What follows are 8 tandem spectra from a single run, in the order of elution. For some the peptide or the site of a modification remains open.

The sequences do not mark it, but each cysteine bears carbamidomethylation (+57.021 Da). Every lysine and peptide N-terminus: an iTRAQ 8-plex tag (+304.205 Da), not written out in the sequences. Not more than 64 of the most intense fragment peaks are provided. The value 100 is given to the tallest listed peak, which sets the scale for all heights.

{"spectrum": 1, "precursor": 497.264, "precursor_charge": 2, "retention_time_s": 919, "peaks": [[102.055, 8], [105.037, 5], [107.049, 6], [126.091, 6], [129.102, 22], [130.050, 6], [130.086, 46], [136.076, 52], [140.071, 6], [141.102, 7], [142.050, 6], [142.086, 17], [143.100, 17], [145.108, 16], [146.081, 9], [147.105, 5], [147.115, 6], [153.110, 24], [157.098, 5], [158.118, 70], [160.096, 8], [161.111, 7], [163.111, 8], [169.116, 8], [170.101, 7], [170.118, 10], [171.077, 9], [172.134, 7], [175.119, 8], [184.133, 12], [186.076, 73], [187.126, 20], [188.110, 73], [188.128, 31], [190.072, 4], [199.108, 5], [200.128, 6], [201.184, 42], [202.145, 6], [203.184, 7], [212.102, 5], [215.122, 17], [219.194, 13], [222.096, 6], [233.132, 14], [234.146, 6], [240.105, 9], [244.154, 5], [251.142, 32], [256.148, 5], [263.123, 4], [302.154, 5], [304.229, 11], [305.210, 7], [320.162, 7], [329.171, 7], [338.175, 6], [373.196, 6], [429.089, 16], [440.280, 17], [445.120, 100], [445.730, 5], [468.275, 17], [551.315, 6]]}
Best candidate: none found

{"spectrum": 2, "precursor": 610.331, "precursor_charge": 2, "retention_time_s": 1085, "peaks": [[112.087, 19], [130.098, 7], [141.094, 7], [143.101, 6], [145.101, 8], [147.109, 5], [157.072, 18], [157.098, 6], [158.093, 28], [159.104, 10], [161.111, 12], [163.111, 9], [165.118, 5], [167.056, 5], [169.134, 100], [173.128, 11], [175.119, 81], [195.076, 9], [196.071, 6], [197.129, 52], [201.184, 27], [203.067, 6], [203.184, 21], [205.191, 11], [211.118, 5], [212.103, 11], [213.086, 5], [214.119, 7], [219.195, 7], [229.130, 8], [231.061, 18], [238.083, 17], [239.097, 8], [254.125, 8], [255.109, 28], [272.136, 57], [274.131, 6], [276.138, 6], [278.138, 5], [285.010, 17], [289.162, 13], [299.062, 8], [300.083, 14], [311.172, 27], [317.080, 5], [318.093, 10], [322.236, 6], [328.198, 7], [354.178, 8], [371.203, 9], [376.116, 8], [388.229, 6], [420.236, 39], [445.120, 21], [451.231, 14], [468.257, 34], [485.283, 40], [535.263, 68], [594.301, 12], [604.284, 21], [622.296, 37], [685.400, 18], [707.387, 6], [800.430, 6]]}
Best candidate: DDSIPVNR - confident, 99%
Elemental formula: C44[13C]7H86N15[15N]O18
From protein: Electron transfer flavoprotein-ubiquinone oxidoreductase, mitochondrial (Etfdh, Q6UPE1)
Annotation:
m/z 175.119: y1
m/z 289.162: y2
m/z 388.229: y3
m/z 485.283: y4
m/z 685.400: y6
m/z 800.430: y7
m/z 420.236: b1
m/z 535.263: b2
m/z 622.296: b3
m/z 158.093: y1-NH3
m/z 272.136: y2-NH3
m/z 371.203: y3-NH3
m/z 468.257: y4-NH3
m/z 604.284: b3-H2O
m/z 594.301: a3
m/z 169.134: int(PV-CO)
m/z 197.129: int(PV)
m/z 203.067: int(DS)
m/z 214.119: int(VN)
m/z 311.172: int(PVN)
m/z 112.087: R-NH3 immonium

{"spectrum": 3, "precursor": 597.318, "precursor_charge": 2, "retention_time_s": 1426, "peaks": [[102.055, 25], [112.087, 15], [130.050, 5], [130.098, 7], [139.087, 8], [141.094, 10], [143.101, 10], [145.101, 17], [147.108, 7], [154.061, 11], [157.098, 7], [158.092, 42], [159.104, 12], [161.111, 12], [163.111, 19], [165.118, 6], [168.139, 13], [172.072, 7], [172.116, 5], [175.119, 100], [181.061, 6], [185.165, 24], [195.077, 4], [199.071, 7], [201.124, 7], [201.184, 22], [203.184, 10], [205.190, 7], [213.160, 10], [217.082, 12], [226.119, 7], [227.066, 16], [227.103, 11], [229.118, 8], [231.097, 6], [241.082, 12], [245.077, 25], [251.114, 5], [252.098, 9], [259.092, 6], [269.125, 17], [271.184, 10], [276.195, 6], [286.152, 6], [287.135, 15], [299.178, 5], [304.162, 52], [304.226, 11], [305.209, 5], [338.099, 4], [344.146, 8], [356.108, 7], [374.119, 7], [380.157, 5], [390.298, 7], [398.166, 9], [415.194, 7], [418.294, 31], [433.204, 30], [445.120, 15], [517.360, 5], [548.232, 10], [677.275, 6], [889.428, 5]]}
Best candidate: LVEDEER - confident, 99%
Elemental formula: C43[13C]7H84N13[15N]O19
From protein: Cytoplasmic dynein 1 heavy chain 1 (Dync1h1, P38650)
Annotation:
m/z 175.119: y1
m/z 304.162: y2
m/z 433.204: y3
m/z 548.232: y4
m/z 677.275: y5
m/z 418.294: b1
m/z 517.360: b2
m/z 158.092: y1-NH3
m/z 286.152: y2-H2O
m/z 287.135: y2-NH3
m/z 415.194: y3-H2O
m/z 380.157: y6-NH3²⁺
m/z 390.298: a1
m/z 344.146: int(VED)
m/z 356.108: int(EDE-H2O)
m/z 374.119: int(EDE)
m/z 102.055: E immonium
m/z 112.087: R-NH3 immonium
m/z 305.209: intact tag

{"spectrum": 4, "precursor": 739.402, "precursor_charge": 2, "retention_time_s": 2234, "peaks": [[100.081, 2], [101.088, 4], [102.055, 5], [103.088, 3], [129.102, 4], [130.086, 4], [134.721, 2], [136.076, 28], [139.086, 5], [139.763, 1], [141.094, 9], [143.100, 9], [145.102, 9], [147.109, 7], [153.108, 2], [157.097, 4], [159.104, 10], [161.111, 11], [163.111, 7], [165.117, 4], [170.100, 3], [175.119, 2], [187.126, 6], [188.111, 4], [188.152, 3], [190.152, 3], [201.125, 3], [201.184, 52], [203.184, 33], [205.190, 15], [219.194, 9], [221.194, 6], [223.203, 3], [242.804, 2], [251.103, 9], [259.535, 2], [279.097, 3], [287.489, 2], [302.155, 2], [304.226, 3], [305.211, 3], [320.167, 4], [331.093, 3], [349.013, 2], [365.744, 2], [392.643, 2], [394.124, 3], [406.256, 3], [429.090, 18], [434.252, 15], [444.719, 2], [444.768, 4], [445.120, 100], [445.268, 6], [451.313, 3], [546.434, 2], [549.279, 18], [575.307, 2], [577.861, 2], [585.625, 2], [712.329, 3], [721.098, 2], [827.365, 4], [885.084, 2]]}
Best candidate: EDYDLSK - fairly confident, 90%
Elemental formula: C51[13C]14H104N14[15N]2O22
From protein: Secretogranin-3 (Scg3, P47868)
Annotation:
m/z 451.313: y1
m/z 434.252: b1
m/z 549.279: b2
m/z 827.365: b4
m/z 406.256: a1
m/z 102.055: E immonium
m/z 136.076: Y immonium
m/z 305.211: intact tag

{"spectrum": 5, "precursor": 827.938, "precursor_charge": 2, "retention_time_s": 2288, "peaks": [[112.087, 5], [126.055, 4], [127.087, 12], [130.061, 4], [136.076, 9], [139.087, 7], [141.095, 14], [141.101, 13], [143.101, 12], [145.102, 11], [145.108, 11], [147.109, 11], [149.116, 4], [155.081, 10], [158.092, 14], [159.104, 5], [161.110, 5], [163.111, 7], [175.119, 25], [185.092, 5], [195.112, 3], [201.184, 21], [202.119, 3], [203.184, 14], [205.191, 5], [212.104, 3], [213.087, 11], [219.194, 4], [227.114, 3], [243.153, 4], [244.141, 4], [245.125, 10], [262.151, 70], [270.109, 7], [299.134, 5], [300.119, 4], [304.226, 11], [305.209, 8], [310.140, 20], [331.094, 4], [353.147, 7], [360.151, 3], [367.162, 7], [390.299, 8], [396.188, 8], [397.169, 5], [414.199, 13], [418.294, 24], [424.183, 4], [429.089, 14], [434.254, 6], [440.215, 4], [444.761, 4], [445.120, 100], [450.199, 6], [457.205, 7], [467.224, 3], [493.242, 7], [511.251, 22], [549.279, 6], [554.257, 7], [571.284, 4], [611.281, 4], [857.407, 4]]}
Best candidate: IAPPDGTAGPPDSR - fairly confident, 90%
Elemental formula: C64[13C]7H115N20[15N]O24
Annotation:
m/z 175.119: y1
m/z 262.151: y2
m/z 571.284: y5
m/z 857.407: y9
m/z 418.294: b1
m/z 158.092: y1-NH3
m/z 244.141: y2-H2O
m/z 245.125: y2-NH3
m/z 360.151: y3-NH3
m/z 457.205: y4-NH3
m/z 554.257: y5-NH3
m/z 611.281: y6-NH3
m/z 390.299: a1
m/z 270.109: int(PDG)
m/z 300.119: int(PDS)
m/z 310.140: int(PPD)
m/z 367.162: int(PPDG)
m/z 397.169: int(PPDS)
m/z 112.087: R-NH3 immonium
m/z 305.209: intact tag

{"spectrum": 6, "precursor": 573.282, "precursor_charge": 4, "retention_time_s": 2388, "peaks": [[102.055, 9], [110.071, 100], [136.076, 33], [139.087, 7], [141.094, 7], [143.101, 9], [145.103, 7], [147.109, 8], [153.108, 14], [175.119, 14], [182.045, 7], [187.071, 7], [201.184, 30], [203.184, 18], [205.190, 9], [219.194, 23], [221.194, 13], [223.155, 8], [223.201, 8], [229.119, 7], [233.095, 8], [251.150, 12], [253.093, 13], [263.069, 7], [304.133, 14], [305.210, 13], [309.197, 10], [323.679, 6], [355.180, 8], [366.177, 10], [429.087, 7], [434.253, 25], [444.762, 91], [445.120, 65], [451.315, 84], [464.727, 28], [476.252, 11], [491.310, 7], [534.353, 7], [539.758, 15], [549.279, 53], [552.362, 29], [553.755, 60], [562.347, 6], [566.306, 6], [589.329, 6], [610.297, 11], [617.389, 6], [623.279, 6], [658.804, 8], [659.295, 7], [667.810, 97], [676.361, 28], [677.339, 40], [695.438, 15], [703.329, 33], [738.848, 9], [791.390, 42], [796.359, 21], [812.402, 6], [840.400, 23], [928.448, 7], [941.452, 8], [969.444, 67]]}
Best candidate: EDQYEHLDAADM[+15.9949]TK - confident, 99%
Elemental formula: C83[13C]14H152N24[15N]2O35S
From protein: Heat shock 70 kDa protein 4 (Hspa4, O88600)
Annotation:
m/z 451.315: y1
m/z 552.362: y2
m/z 434.253: b1
m/z 549.279: b2
m/z 677.339: b3
m/z 840.400: b4
m/z 969.444: b5
m/z 553.755: b6²⁺
m/z 610.297: b7²⁺
m/z 667.810: b8²⁺
m/z 703.329: b9²⁺
m/z 738.848: b10²⁺
m/z 796.359: b11²⁺
m/z 534.353: y2-H2O
m/z 658.804: b8-H2O²⁺
m/z 659.295: b8-NH3²⁺
m/z 812.402: a4
m/z 941.452: a5
m/z 187.071: int(DA)
m/z 223.155: int(HL-CO)
m/z 229.119: int(LD)
m/z 251.150: int(HL)
m/z 263.069: int(DM[+15.9949])
m/z 366.177: int(HLD)
m/z 102.055: E immonium
m/z 110.071: H immonium
m/z 136.076: Y immonium
m/z 305.210: intact tag

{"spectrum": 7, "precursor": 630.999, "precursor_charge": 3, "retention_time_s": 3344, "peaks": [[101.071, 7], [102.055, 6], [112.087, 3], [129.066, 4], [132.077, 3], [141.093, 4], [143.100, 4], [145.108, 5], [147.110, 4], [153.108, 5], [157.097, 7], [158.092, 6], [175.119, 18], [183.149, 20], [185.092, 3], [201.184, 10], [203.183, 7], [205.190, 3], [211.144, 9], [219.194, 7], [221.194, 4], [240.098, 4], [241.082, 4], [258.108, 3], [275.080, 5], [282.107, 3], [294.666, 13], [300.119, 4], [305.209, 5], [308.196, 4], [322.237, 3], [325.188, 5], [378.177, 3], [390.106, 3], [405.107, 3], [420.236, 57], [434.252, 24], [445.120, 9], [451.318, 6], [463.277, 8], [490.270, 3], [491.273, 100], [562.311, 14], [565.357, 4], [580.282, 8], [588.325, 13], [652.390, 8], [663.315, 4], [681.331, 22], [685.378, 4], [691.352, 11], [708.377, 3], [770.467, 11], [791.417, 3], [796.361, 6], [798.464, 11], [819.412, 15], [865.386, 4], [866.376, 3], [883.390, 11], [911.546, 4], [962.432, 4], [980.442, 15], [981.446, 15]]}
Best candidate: DAPPLLPSDTGQGYR - confident, 99%
Elemental formula: C76[13C]7H131N22[15N]O27
From protein: DNA methyltransferase 1-associated protein 1 (Dmap1, F7FQE3)
Annotation:
m/z 175.119: y1
m/z 580.282: y5
m/z 681.331: y6
m/z 796.361: y7
m/z 883.390: y8
m/z 980.442: y9
m/z 420.236: b1
m/z 491.273: b2
m/z 588.325: b3
m/z 685.378: b4
m/z 798.464: b5
m/z 911.546: b6
m/z 158.092: y1-NH3
m/z 378.177: y3-NH3
m/z 663.315: y6-H2O
m/z 865.386: y8-H2O
m/z 866.376: y8-NH3
m/z 962.432: y9-H2O
m/z 463.277: a2
m/z 770.467: a5
m/z 157.097: int(PS-CO)
m/z 183.149: int(PL-CO)
m/z 185.092: int(PS)
m/z 211.144: int(PL)
m/z 282.107: int(PSD-H2O)
m/z 300.119: int(PSD)
m/z 308.196: int(PPL)
m/z 101.071: Q immonium
m/z 112.087: R-NH3 immonium
m/z 305.209: intact tag
m/z 981.446: y9 isotope

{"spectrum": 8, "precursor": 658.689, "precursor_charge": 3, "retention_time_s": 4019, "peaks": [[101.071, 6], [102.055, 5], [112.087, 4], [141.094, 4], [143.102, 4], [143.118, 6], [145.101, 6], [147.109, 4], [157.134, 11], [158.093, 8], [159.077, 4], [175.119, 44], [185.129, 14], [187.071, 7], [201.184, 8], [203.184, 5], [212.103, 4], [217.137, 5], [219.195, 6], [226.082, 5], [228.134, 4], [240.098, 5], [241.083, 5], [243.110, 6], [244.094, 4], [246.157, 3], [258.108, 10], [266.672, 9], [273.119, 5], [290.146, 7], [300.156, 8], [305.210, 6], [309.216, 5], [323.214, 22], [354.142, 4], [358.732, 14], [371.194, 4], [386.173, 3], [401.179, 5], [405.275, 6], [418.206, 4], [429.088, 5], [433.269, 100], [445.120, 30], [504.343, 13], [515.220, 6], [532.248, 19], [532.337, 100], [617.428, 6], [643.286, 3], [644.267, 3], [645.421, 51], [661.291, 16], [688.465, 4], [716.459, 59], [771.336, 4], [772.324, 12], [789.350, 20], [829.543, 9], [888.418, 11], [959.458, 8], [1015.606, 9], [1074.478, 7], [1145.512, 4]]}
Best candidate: QVIALADAVQENQDR - confident, 99%
Elemental formula: C76[13C]7H140N25[15N]O29
From protein: Bardet-Biedl syndrome 9 (Bbs9, A0A1B0GWY0)
Annotation:
m/z 175.119: y1
m/z 290.146: y2
m/z 418.206: y3
m/z 532.248: y4
m/z 661.291: y5
m/z 789.350: y6
m/z 888.418: y7
m/z 959.458: y8
m/z 1074.478: y9
m/z 1145.512: y10
m/z 433.269: b1
m/z 532.337: b2
m/z 645.421: b3
m/z 716.459: b4
m/z 829.543: b5
m/z 1015.606: b7
m/z 158.093: y1-NH3
m/z 273.119: y2-NH3
m/z 401.179: y3-NH3
m/z 515.220: y4-NH3
m/z 258.108: y4-NH3²⁺
m/z 643.286: y5-H2O
m/z 644.267: y5-NH3
m/z 771.336: y6-H2O
m/z 772.324: y6-NH3
m/z 386.173: y6-H2O²⁺
m/z 405.275: a1
m/z 504.343: a2
m/z 617.428: a3
m/z 688.465: a4
m/z 157.134: int(IA-CO)
m/z 159.077: int(AD-CO)
m/z 185.129: int(IA)
m/z 187.071: int(AD)
m/z 226.082: int(EN-H2O)
m/z 228.134: int(VQ)
m/z 243.110: int(NQ)
m/z 244.094: int(EN)
m/z 300.156: int(LAD)
m/z 371.194: int(ALAD)
m/z 101.071: Q immonium
m/z 102.055: E immonium
m/z 112.087: R-NH3 immonium
m/z 305.210: intact tag

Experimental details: This sample is of Rattus rattus origin. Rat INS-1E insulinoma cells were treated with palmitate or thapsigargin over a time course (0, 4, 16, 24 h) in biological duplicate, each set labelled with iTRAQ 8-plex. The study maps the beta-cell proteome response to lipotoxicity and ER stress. The sample: material: INS-1E insulinoma cells; strain: INS-1E. Peptides were generated by digestion with trypsin. Setup: LTQ Orbitrap Velos, HCD.